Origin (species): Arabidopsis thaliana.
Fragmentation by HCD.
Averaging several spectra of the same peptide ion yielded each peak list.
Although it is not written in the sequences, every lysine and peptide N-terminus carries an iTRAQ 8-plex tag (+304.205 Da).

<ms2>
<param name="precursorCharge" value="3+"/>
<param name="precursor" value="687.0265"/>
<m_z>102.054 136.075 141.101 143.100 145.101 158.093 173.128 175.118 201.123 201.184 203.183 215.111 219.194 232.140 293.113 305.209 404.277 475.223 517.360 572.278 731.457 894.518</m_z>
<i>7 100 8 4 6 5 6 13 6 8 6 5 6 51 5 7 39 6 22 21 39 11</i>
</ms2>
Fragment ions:
| m/z | ion |
|---|---|
| 175.118 | y1 +R |
| 232.140 | y2 +G |
| 475.223 | y5 +AGN[+0.9840] |
| 572.278 | y6 +P |
| 404.277 | b1 +V |
| 517.360 | b2 +L |
| 731.457 | b4 +VD |
| 894.518 | b5 +Y |
| 158.093 | y1-NH3 |
| 215.111 | y2-NH3 |
| 173.128 | int SL-CO |
| 201.123 | int SL |
| 293.113 | int YE |
| 102.054 | imm E |
| 136.075 | imm Y |
| 305.209 | cleaved tag |
Best candidate: VLVDYYESLTPAGN[+0.9840]GR (firm)
Bond coverage: 8 of 15; Protein: ATP sulfurylase 1, chloroplastic (APS1, Q9LIK9)